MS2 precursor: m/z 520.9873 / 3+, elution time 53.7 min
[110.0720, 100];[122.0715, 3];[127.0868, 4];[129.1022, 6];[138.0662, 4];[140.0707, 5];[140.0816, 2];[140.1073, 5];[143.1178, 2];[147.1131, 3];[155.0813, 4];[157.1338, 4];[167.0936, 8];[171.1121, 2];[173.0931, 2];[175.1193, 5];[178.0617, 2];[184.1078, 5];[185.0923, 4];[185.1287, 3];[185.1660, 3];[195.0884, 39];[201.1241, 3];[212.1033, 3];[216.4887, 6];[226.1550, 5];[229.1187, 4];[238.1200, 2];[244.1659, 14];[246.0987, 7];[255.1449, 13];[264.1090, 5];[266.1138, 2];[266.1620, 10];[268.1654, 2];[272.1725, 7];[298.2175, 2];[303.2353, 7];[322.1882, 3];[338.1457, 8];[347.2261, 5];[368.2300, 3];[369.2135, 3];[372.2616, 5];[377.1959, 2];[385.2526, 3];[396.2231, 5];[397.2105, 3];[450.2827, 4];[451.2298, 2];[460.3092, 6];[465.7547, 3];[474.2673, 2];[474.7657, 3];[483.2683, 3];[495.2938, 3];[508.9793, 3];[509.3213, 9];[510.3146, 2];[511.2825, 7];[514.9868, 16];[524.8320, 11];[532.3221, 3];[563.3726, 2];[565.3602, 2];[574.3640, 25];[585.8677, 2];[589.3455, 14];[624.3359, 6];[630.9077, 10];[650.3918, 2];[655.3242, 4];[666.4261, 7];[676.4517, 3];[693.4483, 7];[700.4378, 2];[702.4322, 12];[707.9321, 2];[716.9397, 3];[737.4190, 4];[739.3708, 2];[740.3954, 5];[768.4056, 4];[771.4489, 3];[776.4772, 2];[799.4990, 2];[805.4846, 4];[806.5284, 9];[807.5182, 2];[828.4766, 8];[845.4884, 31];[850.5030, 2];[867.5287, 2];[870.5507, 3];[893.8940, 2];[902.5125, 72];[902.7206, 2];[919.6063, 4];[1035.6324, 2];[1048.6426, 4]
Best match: QTALVELLK(prop)HKPK, 90%
Chemical formula: C72H125N19O19 | Precursor error: +0.1 ppm | Bond coverage: 11 of 12 | Protein: Albumin (ALB, P02769) | Observed mass: 1559.940 Da | Stretches of unproven order: Q1-T2
Marked peaks: 110.0720 imm(H), 574.3640 y9(2+), 514.9868 precursor-H2O(3+), 244.1659 y2, 524.8320 y8(2+), 630.9077 y10(2+), 806.5284 y6, 509.3213 y4, 666.4261 y11(2+), 693.4483 y5, 624.3359 b6-H2O, 460.3092 y7(2+), 129.1022 y1-H2O, 226.1550 y2-H2O, 396.2231 b4-H2O, 347.2261 y5(2+), 372.2616 y3, 737.4190 b7-H2O, 450.2827 int. K(prop)HK, 919.6063 y7, 1048.6426 y8, 495.2938 b5-H2O, 147.1131 y1, 212.1033 b2-H2O, 397.2105 b4-NH3, 565.3602 y9-H2O(2+), 850.5030 b8-H2O, 650.3918 b11-H2O(2+), 707.9321 b12(2+)

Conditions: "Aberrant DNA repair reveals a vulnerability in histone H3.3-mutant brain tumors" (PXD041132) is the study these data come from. The origin of the sample is Homo sapiens. Sample details: strain: U2OS; material: cells (histone gel bands from total extract). Proteolysis was carried out with trypsin. Note that the data were acquired on Q Exactive HF with HCD fragmentation.